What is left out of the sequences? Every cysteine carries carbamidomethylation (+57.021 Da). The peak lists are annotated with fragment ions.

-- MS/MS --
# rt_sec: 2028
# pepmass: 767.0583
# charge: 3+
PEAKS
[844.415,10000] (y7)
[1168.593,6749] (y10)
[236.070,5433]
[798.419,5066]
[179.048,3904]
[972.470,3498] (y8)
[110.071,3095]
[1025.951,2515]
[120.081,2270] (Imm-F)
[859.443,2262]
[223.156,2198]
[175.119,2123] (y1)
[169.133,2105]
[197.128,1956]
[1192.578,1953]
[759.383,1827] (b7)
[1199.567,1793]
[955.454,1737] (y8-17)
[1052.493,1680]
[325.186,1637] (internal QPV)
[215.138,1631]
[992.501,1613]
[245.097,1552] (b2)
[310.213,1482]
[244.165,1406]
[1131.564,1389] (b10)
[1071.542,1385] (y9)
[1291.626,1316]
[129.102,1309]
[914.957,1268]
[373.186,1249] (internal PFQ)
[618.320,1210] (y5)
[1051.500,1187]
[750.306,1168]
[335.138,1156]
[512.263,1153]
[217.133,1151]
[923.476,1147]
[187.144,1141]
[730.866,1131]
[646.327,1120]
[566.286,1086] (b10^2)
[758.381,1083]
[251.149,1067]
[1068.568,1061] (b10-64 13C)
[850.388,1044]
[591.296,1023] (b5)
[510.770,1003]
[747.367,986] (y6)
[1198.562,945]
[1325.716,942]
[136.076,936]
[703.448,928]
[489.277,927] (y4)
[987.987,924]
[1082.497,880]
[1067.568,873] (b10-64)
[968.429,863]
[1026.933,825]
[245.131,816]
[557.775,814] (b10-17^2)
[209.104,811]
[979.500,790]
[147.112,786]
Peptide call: PM(+15.99)AFKPAPFQPVQPEESQVR (confidence 0.65); else P(+15.99)MAFKPAPFQPVQPEESQVR (confidence 0.35)
The site of the modification is ambiguous.
Source protein: Alpha-2-macroglobulin like 1 (A2ML1, F1MB32)
Observed mass: 2298.153 Da

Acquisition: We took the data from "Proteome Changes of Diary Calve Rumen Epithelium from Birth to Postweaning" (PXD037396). The sample under study is from Bos taurus. Recorded for this sample: strain: Holstein; material: rumen epithelium. The digestion used trypsin. Instrument: Q Exactive HF, HCD.